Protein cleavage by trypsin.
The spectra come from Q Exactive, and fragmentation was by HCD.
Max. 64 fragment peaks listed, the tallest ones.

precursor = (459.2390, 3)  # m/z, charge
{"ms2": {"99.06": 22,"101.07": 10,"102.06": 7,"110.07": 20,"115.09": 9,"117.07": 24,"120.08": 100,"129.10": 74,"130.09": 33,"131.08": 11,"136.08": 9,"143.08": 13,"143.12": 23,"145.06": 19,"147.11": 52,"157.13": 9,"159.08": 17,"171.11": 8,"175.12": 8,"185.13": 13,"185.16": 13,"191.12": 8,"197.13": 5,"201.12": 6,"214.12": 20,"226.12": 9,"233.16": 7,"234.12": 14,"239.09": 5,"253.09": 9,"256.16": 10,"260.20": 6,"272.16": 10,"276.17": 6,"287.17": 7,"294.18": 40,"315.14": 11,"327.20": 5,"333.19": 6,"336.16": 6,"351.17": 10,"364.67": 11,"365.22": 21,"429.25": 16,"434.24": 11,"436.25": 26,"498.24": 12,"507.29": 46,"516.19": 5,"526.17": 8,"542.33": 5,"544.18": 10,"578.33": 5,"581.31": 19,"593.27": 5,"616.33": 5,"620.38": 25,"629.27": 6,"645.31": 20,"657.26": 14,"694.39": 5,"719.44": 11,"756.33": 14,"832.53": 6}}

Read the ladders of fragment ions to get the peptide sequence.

With a charge of 3+, the precursor at m/z 459.2390 amounts to 1374.695 Da as a neutral molecule.

Beginning at water plus a proton (19.018), read the y ions from the C-terminus:
y1 147.11: +128.09 = K
y2 294.18: +147.07 = F
y3 365.22: +71.04 = A
y4 436.25: +71.03 = A
y5 507.29: +71.04 = A
y6 620.38: +113.09 = L/I
y7 719.44: +99.06 = V
y8 832.53: +113.09 = L/I
From the last y ion up to MH+: 543.17 = residues not identified by this step

b series, read from the N-terminus, starting from a proton (1.007):
b2 145.06: +144.05 = a gap, perhaps G + S
b 544.18: +399.12 = residues not identified by this step
b 657.26: +113.08 = L/I
b 756.33: +99.07 = V

From these steps alone: [144.05 Da][399.12 Da]LVLAAAFK. L stands for leucine or isoleucine, which have the same mass.

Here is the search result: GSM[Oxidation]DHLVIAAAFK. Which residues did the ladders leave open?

- GS: calculated 144.053, observed 144.05
- M[Oxidation]DH: calculated 399.121, observed 399.12
Calculated mass 1374.697 Da; observed 1374.695 Da.

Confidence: almost certain, 99%
Fragment assignments: immonium F = 120.08, y1-H2O = 129.10, y1 = 147.11, y5 = 507.29, y2 = 294.18, y1-NH3 = 130.09, y4 = 436.25, y6 = 620.38, a2 = 117.07, y3 = 365.22, internal AAA = 214.12, immonium H = 110.07, b2 = 145.06, b6 = 657.26, b7 = 756.33, internal AA = 143.08, internal IA = 185.13, y7 = 719.44, b5 = 544.18, internal IAA = 256.16, internal DH = 253.09, internal AA-CO = 115.09, internal IA-CO = 157.13, b5-H2O = 526.17, a6 = 629.27, y2-H2O = 276.17, y8 = 832.53, internal IAAA = 327.20, y11++ = 616.33, a5 = 516.19, b6-CH4SO = 593.27